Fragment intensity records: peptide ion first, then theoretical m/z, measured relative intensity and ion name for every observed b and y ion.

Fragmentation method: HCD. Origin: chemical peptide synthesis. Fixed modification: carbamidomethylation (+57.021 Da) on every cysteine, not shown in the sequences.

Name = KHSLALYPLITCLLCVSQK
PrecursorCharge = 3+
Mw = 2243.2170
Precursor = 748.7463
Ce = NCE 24
peak_mz	RelativeIntensity	label
147.1128	221	y1
266.1612	10	b2
275.1714	152	y2
362.2034	714	y3
367.6969	36	y6^2
407.2345	107	b7^2
424.2390	16	y7^2
455.7609	303	b8^2
461.2718	248	y4
466.2773	13	b4
504.2543	175	y8^2
512.3029	753	b9^2
537.3143	16	b5
554.7781	430	y9^2
568.8450	999	b10^2
611.3201	159	y10^2
619.3688	644	b11^2
621.3025	886	y5
650.3984	158	b6
699.3841	397	b12^2
716.3885	457	y12^2
734.3865	846	y6
755.9261	750	b13^2
797.9202	128	y13^2
812.4682	733	b14^2
813.4617	699	b7
847.4706	498	y7
892.4835	244	b15^2
942.0177	498	b16^2
985.5338	182	b17^2
1007.5012	559	y8
1023.5986	381	b9
1049.5630	152	b18^2
1058.5684	31	y18^2
1108.5490	839	y9
1136.6826	302	b10
1221.6329	200	y10
1237.7303	79	b11
1334.7170	35	y11
1397.7610	14	b12
1431.7698	50	y12

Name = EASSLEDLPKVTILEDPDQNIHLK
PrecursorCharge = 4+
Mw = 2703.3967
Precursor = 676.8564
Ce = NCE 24
peak_mz	RelativeIntensity	label
147.1128	78	y1
201.0870	135	b2
260.1969	78	y2
288.1190	21	b3
376.7243	48	y6^2
397.2558	90	y3
441.2297	22	y11^3
482.7642	999	y8^2
510.3398	31	y4
540.2776	270	y9^2
604.7990	160	y10^2
620.6790	160	y16^3
624.3828	79	y5
635.8299	27	b12^2
658.3737	131	y17^3
661.3409	228	y11^2
696.7160	279	y18^3
717.8830	99	y12^2
739.7302	972	y19^3
752.4413	46	y6
768.4069	104	y13^2
777.4249	596	y20^3
806.4356	316	y21^3
817.9410	65	y14^2
835.4463	415	y22^3
859.1253	40	y23^3
867.4683	48	y7
930.5149	121	y16^2
964.5211	280	y8
1044.5704	36	y18^2
1079.5480	114	y9
1109.0917	48	y19^2
1208.5906	87	y10

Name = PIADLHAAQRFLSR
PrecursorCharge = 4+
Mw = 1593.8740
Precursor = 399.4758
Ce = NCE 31
peak_mz	RelativeIntensity	label
175.1190	61	y1
211.1441	94	b2
262.1510	35	y2
282.1812	28	b3
324.1792	32	b6^2
339.7059	10	y5^2
359.6978	5	b7^2
362.5370	439	y9^3
375.2350	36	y3
395.2163	18	b8^2
397.2082	159	b4
400.2316	191	y10^3
403.7352	25	y6^2
438.5739	90	y11^3
439.2538	265	y7^2
445.2507	4	b12^3
462.2530	260	y12^3
474.7723	999	y8^2
499.9477	49	y13^3
510.2922	27	b5
522.3035	82	y4
543.3018	485	y9^2
599.8438	259	y10^2
657.3573	303	y11^2
692.8759	335	y12^2
789.4254	27	b8
877.5002	4	y7
948.5374	5	y8

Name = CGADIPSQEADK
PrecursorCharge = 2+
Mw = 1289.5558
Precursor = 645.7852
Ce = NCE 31
peak_mz	RelativeIntensity	label
147.1128	28	y1
218.0594	175	b2
262.1397	27	y2
289.0965	231	b3
333.1768	57	y3
387.6851	17	y7^2
404.1234	466	b4
462.2195	55	y4
517.2075	66	b5
590.2780	29	y5
677.3101	56	y6
774.3629	999	y7
887.4469	119	y8
1002.4738	143	y9
1073.5110	77	y10
1130.5323	40	y11

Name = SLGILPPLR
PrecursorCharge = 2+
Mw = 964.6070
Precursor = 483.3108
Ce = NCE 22
peak_mz	RelativeIntensity	label
175.1190	5	y1
201.1234	290	b2
241.6579	29	y4^2
258.1448	211	b3
288.2030	1	y2
298.2000	32	y5^2
354.7420	6	y6^2
371.2289	342	b4
383.2527	23	y7^2
385.2558	15	y3
439.7947	11	y8^2
482.3085	999	y4
484.3130	249	b5
581.3657	4	b6
595.3926	648	y5
708.4767	45	y6
765.4981	548	y7
791.5026	2	b8
878.5822	1	y8

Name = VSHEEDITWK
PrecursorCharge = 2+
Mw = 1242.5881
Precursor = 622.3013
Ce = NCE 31
peak_mz	RelativeIntensity	label
147.1128	299	y1
333.1921	265	y2
434.2398	118	y3
453.2092	76	b4
529.2511	999	y8^2
547.3239	133	y4
572.7671	314	y9^2
697.2787	183	b6
791.3934	180	y6
810.3629	77	b7
920.4360	363	y7

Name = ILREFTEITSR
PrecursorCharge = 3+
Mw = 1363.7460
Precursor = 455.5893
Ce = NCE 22
peak_mz	RelativeIntensity	label
175.1190	33	y1
182.1030	45	y3^2
192.1419	1	b3^2
227.1754	54	b2
238.6450	177	y4^2
256.6632	7	b4^2
262.1510	152	y2
303.1663	26	y5^2
330.1974	31	b5^2
353.6901	57	y6^2
363.1987	999	y3
380.7213	127	b6^2
383.2765	30	b3
427.2243	36	y7^2
445.2425	259	b7^2
476.2827	675	y4
501.7846	39	b8^2
512.3191	27	b4
552.3084	31	b9^2
569.7962	275	y9^2
595.8244	8	b10^2
605.3253	317	y5
626.3383	322	y10^2
659.3875	117	b5
706.3730	52	y6
760.4352	105	b6
853.4414	1	y7
889.4778	315	b7
1002.5618	15	b8

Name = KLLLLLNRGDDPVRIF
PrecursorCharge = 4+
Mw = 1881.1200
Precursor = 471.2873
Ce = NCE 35
peak_mz	RelativeIntensity	label
166.0863	221	y1
234.6808	3	b4^2
242.1863	121	b2
279.1703	52	y2
291.2229	4	b5^2
316.2000	580	y5^2
355.2704	393	b3
373.7134	11	y6^2
434.5702	6	y11^3
435.2714	741	y3
468.3544	855	b4
472.2649	3	y12^3
482.8369	11	b8^2
534.3398	449	y4
537.7881	54	y9^2
568.8611	29	b10^2
573.0209	5	b15^3
581.4385	358	b5
594.8096	810	y10^2
626.3746	410	b11^2
631.3926	783	y5
651.3517	999	y11^2
674.9010	32	b12^2
694.5226	14	b6
707.8937	171	y12^2
724.4352	12	b13^2
746.4196	48	y6
764.4357	11	y13^2
861.4465	4	y7
918.4680	19	y8

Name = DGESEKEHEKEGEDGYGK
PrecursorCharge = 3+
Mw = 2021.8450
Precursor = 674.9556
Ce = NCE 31
peak_mz	RelativeIntensity	label
147.1128	333	y1
173.0557	475	b2
204.1343	808	y2
302.0983	460	b3
424.2191	461	y4
456.6883	232	b8^2
491.7274	304	y9^2
521.2096	211	b9^2
539.2460	289	y5
585.2571	311	b10^2
624.7782	361	y11^2
649.7784	254	b11^2
725.3101	735	y7
753.3470	324	y13^2
775.3104	250	b7
800.3239	384	b14^2
817.8683	304	y14^2
854.3527	734	y8
861.3843	999	y15^2
910.3663	187	b16^2
912.3694	317	b8
982.4476	287	y9
1041.4120	218	b9
1298.5496	181	b11

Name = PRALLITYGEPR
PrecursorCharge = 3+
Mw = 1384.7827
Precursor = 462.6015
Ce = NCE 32
peak_mz	RelativeIntensity	label
175.1190	77	y1
219.6448	14	b4^2
254.1611	55	b2
272.1717	662	y2
276.1868	25	b5^2
311.1532	37	y5^2
325.1983	21	b3
332.7289	9	b6^2
383.2527	44	b7^2
401.2143	41	y3
438.2823	255	b4
458.2358	717	y4
551.3664	999	b5
621.2991	536	y5
664.4504	321	b6
722.3468	515	y6
765.4981	89	b7
835.4308	32	y7

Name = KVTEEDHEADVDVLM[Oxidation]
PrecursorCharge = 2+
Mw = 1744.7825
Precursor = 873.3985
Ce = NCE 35
peak_mz	RelativeIntensity	label
166.0532	999	y1
228.1707	70	b2
279.1373	804	y2
329.2183	25	b3
378.2057	30	y3
420.1983	27	b7^2
458.2609	19	b4
484.7196	80	b8^2
493.2327	9	y4
520.2382	88	b9^2
577.7516	365	b10^2
587.3035	31	b5
592.3011	5	y5
627.2858	80	b11^2
684.7993	753	b12^2
702.3304	73	b6
734.3336	67	b13^2
790.8755	11	b14^2
839.3893	72	b7
968.4319	69	b8
1039.4691	38	b9
1154.4960	67	b10
1253.5645	33	b11
1368.5914	64	b12
1467.6598	12	b13

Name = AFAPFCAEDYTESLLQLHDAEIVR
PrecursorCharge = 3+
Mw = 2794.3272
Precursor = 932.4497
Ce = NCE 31
peak_mz	RelativeIntensity	label
175.1190	228	y1
219.1128	999	b2
274.1874	87	y2
290.1499	279	b3
387.2027	40	b4
387.2714	130	y3
420.2221	160	y7^2
476.7642	95	y8^2
516.3140	79	y4
534.2711	30	b5
540.7935	69	y9^2
587.3511	313	y5
597.3355	134	y10^2
653.8775	56	y11^2
697.3936	125	y12^2
702.3781	358	y6
761.9149	92	y13^2
812.4387	198	y14^2
839.4370	661	y7
893.9703	256	y15^2
951.4838	255	y16^2
952.5211	483	y8
1016.0051	271	y17^2
1051.5237	429	y18^2
1080.5796	363	y9
1131.5389	470	y19^2
1193.6637	241	y10
1205.0732	206	y20^2
1253.5996	390	y21^2
1289.1182	47	y22^2
1306.7478	62	y11
1393.7798	130	y12
1522.8224	72	y13
1623.8701	80	y14
1786.9333	24	y15

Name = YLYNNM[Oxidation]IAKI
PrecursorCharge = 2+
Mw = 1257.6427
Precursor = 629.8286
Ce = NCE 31
peak_mz	RelativeIntensity	label
132.1019	52	y1
260.1969	334	y2
277.1547	577	b2
331.2340	198	y3
444.3181	68	y4
591.3535	76	y5
705.3964	167	y6
815.3392	45	b6
819.4393	361	y7
982.5026	999	y8
1095.5867	148	y9

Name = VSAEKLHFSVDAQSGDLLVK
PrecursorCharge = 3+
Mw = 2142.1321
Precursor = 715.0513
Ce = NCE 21
peak_mz	RelativeIntensity	label
147.1128	396	y1
187.1077	162	b2
246.1812	113	y2
430.2478	116	y8^2
456.7505	160	b8^2
500.2665	215	b9^2
549.8007	268	b10^2
607.3142	524	b11^2
642.8328	418	b12^2
644.3978	207	y6
689.8643	123	y13^2
706.8621	999	b13^2
731.4298	580	y7
750.3781	282	b14^2
765.4254	143	b7
814.9358	200	y15^2
859.4883	236	y8
912.4938	141	b8
930.5255	170	y9
979.0231	206	y18^2
999.0206	335	b19^2
999.5258	265	b9
1045.5524	244	y10
1231.6528	167	y12